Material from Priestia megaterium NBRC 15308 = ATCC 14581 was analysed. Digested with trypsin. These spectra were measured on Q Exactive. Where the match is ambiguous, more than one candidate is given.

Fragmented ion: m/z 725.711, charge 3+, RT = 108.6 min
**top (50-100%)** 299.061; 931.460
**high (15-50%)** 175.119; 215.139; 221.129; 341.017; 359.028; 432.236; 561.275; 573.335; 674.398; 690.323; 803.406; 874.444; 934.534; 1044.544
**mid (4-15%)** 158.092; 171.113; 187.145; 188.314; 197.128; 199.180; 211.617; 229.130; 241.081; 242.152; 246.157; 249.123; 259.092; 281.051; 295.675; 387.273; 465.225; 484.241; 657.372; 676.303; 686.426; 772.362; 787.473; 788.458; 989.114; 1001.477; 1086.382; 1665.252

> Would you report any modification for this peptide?
The answer is no.

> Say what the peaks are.
175.119 y1
246.157 y2
432.236 y3
561.275 y4
690.323 y5
803.406 y6
874.444 y7
931.460 y8
1044.544 y9
249.123 b2
676.303 b6
158.092 y1-17
229.130 y2-17
772.362 b7-17
1001.477 b10-17
221.129 a2
171.113 int(GI)
241.081 int(EE-18)
242.152 int(IGA)
259.092 int(EE)

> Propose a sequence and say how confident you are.
TFQNQGIGTALIGALEEWAR
ID confidence: near certain
Likely interfering peptide: TILNDVPALSDVFTIGEVLR, charge 3, m/z 724.74; its peaks: b2 215.139, y3 387.273, y5 573.335, y6 686.426, y7 787.473, y8 934.534